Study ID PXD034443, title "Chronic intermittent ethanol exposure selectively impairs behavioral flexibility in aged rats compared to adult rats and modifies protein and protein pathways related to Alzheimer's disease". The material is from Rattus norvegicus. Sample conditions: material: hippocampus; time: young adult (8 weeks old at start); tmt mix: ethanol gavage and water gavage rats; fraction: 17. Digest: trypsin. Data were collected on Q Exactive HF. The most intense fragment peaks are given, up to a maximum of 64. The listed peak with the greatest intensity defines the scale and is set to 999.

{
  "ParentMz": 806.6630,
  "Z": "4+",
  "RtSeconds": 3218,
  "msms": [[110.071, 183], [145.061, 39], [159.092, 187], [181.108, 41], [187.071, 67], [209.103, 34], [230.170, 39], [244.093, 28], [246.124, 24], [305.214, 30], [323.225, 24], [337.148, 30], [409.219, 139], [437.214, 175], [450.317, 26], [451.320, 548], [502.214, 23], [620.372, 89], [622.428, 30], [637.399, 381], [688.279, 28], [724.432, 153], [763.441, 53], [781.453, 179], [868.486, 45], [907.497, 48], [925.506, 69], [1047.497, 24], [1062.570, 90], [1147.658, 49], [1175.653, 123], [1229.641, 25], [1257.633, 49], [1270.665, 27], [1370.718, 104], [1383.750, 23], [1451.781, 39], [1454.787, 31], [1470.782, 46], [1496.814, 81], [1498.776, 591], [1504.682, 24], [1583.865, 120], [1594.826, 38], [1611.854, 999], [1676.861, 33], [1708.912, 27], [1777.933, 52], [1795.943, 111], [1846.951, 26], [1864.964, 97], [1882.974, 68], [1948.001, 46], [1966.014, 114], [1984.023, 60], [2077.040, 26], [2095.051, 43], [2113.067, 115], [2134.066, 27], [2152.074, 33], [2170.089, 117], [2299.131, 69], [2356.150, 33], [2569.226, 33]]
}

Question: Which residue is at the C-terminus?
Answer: Residue: lysine (K).

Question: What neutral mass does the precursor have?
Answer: That works out to 3222.623 Da: (m/z − 1.00728) × 4.

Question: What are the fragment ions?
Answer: 451.320 y1 +K[+304.2071], 637.399 y2 +W, 724.432 y3 +S, 781.453 y4 +G, 868.486 y5 +S, 925.506 y6 +G, 437.214 b4, 1047.497 b9, 1257.633 b11 +PI, 1370.718 b12 +I, 1498.776 b13 +Q, 1611.854 b14 +I, 1708.912 b15 +P, 1795.943 b16 +S, 1882.974 b17 +S, 1984.023 b18 +T, 2113.067 b19 +E, 2170.089 b20 +G, 2299.131 b21 +E, 2356.150 b22 +G, 620.372 y2-NH3, 763.441 y4-H2O, 907.497 y6-H2O, 1594.826 b14-NH3, 1777.933 b16-H2O, 1864.964 b17-H2O, 1966.014 b18-H2O, 2095.051 b19-H2O, 2152.074 b20-H2O, 2569.226 b25-H2O, 409.219 a4, 1229.641 a11, 1470.782 a13, 1583.865 a14, 145.061 int. GS, 181.108 int. AH-CO, 187.071 int. EG, 209.103 int. AH, 244.093 int. EN, 502.214 int. PSSTE, 110.071 imm H, 159.092 imm W, 305.214 intact tag

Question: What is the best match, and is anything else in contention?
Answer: VEAHPENNRPIIQIPSSTEGEGSGSWK[+304.2071], 99%

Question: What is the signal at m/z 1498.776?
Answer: That's b13 at m/z 1498.776, in other words the first 13 residues (VEAHPENNRPIIQ), charge 1+.

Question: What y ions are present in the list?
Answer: y1, y2, y3, y4, y5 and y6.

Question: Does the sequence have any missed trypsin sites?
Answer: The peptide contains none.